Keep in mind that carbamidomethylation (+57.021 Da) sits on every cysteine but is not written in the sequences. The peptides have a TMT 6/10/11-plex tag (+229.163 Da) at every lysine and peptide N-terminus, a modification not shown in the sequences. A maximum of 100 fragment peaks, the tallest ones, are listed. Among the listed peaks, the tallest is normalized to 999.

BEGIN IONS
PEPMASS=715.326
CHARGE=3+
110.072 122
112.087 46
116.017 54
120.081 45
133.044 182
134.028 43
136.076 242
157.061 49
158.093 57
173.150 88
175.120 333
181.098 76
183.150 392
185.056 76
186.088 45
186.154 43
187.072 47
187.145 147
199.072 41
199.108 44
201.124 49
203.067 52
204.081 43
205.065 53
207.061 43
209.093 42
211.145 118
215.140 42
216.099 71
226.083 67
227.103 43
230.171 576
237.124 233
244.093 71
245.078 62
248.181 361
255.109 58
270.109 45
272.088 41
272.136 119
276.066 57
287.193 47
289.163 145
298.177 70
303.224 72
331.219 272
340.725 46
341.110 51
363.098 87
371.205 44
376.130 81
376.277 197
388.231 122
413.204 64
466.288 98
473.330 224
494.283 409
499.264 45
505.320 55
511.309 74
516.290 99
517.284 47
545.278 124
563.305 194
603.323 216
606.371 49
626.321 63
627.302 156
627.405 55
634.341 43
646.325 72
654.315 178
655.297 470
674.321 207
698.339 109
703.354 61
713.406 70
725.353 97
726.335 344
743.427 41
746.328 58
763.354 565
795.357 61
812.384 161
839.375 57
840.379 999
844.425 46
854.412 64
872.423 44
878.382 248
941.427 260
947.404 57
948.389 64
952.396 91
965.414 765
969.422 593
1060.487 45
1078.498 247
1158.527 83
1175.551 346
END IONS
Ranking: {"TYCAN[Deamidated]EPLSN[Deamidated]CSQVNR": 0.99}
Mods: deamidation on N5 and deamidation on N10
Explained intensity: 66%
Bond coverage: 15 of 15
Source protein: Sialomucin core protein 24 (Cd164, Q9R0L9)
Location: 89-104
Protein's organism: Mus musculus
Observed mass: 2142.956 Da
Residues whose order the peaks leave open: none
What each peak is: {"175.12": "y1", "289.16": "y2", "388.23": "y3", "516.29": "y4", "603.32": "y5", "763.35": "y6", "878.38": "y7", "965.41": "y8", "1078.50": "y9", "1175.55": "y10", "331.22": "b1", "494.28": "b2", "654.32": "b3", "725.35": "b4", "840.38": "b5", "969.42": "b6", "158.09": "y1-NH3", "272.14": "y2-NH3", "371.21": "y3-NH3", "499.26": "y4-NH3", "746.33": "y6-NH3", "947.40": "y8-H2O", "948.39": "y8-NH3", "1060.49": "y9-H2O", "1158.53": "y10-NH3", "952.40": "b6-NH3", "303.22": "a1", "466.29": "a2", "626.32": "a3", "812.38": "a5", "941.43": "a6", "183.15": "int PL-CO", "185.06": "int SN[Deamidated]-H2O", "187.07": "int AN[Deamidated]", "199.11": "int EP-CO", "201.12": "int LS", "203.07": "int SN[Deamidated]", "209.09": "int EP-H2O", "211.15": "int PL", "216.10": "int SQ", "227.10": "int EP", "245.08": "int N[Deamidated]E", "276.07": "int N[Deamidated]C", "298.18": "int PLS", "363.10": "int SN[Deamidated]C", "376.13": "int CSQ", "413.20": "int PLSN[Deamidated]", "112.09": "immonium R-NH3", "133.04": "immonium C(cam)", "136.08": "immonium Y", "230.17": "whole tag"}

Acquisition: Sample: Mus musculus. The study examines signaling changes underlying beta-cell dysfunction in obese diabetic db/db mice and their recovery toward a normal phenotype when moved from a hyperglycemic to a euglycemic environment. Pancreatic islets from db/db and wild-type mice were profiled by TMT-based quantitative phosphoproteomics and sialylated N-glycopeptide proteomics. Sample conditions: strain: C57BL/6J; material: pancreatic islets.